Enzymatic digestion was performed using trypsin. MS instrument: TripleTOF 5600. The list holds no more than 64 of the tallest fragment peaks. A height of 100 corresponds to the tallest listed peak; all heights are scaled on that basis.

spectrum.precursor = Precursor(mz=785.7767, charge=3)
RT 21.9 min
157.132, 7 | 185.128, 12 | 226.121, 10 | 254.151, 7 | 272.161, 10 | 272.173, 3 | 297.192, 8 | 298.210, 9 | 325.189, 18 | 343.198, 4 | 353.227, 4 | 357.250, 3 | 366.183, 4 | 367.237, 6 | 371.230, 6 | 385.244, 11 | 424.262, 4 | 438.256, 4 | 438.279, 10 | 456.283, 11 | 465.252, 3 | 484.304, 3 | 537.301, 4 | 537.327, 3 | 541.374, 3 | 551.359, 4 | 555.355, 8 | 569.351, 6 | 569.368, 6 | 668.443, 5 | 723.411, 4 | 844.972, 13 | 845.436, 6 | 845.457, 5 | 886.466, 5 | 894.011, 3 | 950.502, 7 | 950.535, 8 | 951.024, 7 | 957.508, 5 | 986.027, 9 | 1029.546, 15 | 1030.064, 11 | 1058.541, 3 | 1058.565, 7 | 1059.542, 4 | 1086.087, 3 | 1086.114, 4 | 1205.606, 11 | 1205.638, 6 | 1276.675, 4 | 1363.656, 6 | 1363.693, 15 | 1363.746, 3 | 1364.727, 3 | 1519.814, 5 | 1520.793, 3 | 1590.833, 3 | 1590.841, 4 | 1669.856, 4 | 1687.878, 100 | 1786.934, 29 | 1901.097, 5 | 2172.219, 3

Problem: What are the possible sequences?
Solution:
- ALLSALVPAGVSAFTAYSVFKDK (firm, 99%)

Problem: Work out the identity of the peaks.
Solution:
157.132	a2
185.128	b2
226.121	int(PAG)
254.151	int(LSA-H2O)
272.161	int(LSA)
298.210	b3
325.189	int(VPAG)
357.250	a4
367.237	b4-H2O
371.230	int(SALV)
385.244	b4
438.279	b5-H2O
456.283	b5
537.301	y4
541.374	a6
551.359	b6-H2O
569.368	b6
668.443	b7
723.411	y6
886.466	y7
950.502	y18++
957.508	y8
986.027	y19++
1029.546	y20++
1058.541	y9
1086.087	y21++
1205.606	y10
1276.675	y11
1363.693	y12
1590.833	y15
1669.856	y16-H2O
1687.878	y16
1786.934	y17

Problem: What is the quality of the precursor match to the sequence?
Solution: With a calculated m/z of 785.7701, the error comes to +8.4 ppm.